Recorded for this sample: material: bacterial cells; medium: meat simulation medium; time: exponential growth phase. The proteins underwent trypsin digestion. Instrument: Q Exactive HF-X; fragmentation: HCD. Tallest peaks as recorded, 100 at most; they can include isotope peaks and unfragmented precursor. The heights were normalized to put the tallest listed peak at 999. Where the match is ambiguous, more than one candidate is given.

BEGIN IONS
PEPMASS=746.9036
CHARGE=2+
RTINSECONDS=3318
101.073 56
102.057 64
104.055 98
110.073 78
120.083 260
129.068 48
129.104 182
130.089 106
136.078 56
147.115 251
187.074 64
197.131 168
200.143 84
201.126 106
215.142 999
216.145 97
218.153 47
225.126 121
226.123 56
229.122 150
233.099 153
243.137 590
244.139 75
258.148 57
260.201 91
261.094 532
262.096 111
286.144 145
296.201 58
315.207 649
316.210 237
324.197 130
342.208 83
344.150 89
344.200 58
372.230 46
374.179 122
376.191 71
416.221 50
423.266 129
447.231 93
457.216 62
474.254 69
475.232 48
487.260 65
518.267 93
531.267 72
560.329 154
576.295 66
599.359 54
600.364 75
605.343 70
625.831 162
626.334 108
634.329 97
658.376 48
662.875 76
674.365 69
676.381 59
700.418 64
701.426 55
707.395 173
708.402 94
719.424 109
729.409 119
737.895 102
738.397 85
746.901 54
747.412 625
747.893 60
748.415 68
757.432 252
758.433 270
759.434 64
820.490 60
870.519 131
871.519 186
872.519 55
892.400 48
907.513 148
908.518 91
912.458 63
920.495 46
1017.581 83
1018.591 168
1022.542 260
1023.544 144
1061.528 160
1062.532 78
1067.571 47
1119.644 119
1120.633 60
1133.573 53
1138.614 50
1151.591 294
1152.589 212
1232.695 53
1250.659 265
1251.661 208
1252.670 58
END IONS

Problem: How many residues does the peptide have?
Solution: Residue count: 12.

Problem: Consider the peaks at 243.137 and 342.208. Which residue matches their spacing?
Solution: Peak-to-peak difference 99.071; matches valine (V), residue mass 99.068.

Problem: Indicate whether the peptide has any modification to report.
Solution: The answer is no.

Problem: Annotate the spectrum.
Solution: {"147.115": "y1+ +K", "260.201": "y2+ +L", "423.266": "y3+ +Y", "560.329": "y4+ +H", "707.395": "y5+ +F", "820.490": "y6+ +I", "907.513": "y7+ +S", "1022.542": "y8+ +D", "1151.591": "y9+ +E", "576.295": "y9++", "1250.659": "y10+ +V", "625.831": "y10++", "243.137": "b2+ +EI", "342.208": "b3+ +V", "129.104": "y1-H2O+", "130.089": "y1-NH3+", "1133.573": "y9-H2O+", "225.126": "b2-H2O+", "324.197": "b3-H2O+", "102.057": "a1+", "215.142": "a2+", "737.895": "precursor-H2O++", "746.901": "precursor++", "201.126": "SI internal", "229.122": "VE internal", "344.150": "VED internal", "110.073": "imm. H", "120.083": "imm. F", "136.078": "imm. Y", "216.145": "a2+ isotope", "244.139": "b2+ isotope", "626.334": "y10++ isotope", "708.402": "y5+ isotope", "738.397": "precursor-H2O++ isotope", "908.518": "y7+ isotope", "1023.544": "y8+ isotope", "1152.589": "y9+ isotope", "1251.661": "y10+ isotope", "1252.670": "y10+ 2nd isotope"}

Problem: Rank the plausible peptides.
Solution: EIVEDSIFHYLK
ID confidence: very likely
Probable co-eluting peptide: MELTFLGTGAGVPAK (2+, m/z 746.41): y2+ 218.153, b2+ 261.094, y3+ 315.207, b3+ 374.179, b4+ 475.232, y7+ 599.359, y9+ 757.432, y10+ 870.519, y11+ 1017.581